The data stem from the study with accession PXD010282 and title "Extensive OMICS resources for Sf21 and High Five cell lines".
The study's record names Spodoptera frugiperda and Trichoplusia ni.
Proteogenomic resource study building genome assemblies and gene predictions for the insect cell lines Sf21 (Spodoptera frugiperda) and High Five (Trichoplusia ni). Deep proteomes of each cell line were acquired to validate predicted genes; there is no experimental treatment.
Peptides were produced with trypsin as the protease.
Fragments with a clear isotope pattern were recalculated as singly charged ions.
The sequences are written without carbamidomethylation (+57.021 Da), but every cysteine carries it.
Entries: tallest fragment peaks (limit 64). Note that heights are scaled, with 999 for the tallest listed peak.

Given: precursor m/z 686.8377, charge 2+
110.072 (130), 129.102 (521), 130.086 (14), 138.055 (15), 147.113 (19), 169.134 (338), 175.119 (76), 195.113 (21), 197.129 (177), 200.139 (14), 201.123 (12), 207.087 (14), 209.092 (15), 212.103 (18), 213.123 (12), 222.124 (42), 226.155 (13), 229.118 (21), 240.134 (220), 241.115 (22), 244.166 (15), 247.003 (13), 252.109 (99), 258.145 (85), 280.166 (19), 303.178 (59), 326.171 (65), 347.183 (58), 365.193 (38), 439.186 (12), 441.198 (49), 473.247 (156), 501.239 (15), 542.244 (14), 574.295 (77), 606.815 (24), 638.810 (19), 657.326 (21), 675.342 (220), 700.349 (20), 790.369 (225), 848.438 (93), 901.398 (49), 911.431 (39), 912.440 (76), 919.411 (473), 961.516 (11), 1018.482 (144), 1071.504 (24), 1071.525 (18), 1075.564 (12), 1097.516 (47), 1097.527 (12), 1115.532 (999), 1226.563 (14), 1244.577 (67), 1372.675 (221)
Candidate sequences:
1. KEPVEDTTPNSR - confident, 99%
Mods: none
Formula: C56H93N17O23
Theoretical neutral mass: 1371.6630 Da
Explained intensity: 71%
Backbone bonds with an ion: 9 of 11
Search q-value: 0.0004
Assignments: 175.12: y1 | 473.25: y4 | 574.30: y5 | 675.34: y6 | 790.37: y7 | 919.41: y8 | 1018.48: y9 | 1115.53: y10 | 1244.58: y11 | 258.15: b2 | 657.33: y6-H2O | 901.40: y8-H2O | 1097.53: y10-H2O | 1226.56: y11-H2O | 240.13: b2-H2O | 241.12: b2-NH3 | 1372.68: prec | 169.13: internal PV-CO | 197.13: internal PV | 201.12: internal VE-CO | 212.10: internal PN | 229.12: internal VE | 326.17: internal EPV | 441.20: internal PVED | 542.24: internal PVEDT